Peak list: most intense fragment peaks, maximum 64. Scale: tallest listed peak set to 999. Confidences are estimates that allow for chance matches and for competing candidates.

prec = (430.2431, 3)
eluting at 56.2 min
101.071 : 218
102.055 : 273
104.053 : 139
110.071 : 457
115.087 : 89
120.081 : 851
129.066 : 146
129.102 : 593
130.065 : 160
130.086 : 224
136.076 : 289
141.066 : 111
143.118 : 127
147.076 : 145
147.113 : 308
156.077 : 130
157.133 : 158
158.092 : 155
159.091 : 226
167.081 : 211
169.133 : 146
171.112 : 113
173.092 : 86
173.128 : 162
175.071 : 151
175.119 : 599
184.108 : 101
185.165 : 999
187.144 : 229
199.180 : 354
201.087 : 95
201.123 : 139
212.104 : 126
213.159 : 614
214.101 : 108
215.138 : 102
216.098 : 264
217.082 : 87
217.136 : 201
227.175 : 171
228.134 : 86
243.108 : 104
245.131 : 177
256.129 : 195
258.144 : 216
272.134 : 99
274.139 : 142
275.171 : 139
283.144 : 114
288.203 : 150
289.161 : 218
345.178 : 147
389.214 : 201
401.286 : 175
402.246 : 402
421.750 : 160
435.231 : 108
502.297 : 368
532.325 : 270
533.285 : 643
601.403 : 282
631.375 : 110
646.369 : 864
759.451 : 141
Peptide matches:
* SSVAIDTIINQK (prob. 0.90)
PTMs: none
Elemental formula: C55H97N15O20
From protein: ATP synthase subunit alpha (atpA, G9FIC2)
Organism: Phaeocystis antarctica
Precursor neutral mass: 1287.707 Da
What each peak is: 101.07 (imm Q) | 129.10 (y1-18) | 130.09 (y1-17) | 147.08 (a2) | 147.11 (y1) | 175.07 (b2) | 256.13 (b3-18) | 258.14 (y2-17) | 274.14 (b3) | 275.17 (y2) | 345.18 (b4) | 389.21 (y3) | 502.30 (y4)

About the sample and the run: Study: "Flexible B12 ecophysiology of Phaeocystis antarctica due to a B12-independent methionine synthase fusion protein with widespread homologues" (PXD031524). The sample was taken from Phaeocystis antarctica. Cleaved with trypsin. MS/MS acquired on Q Exactive.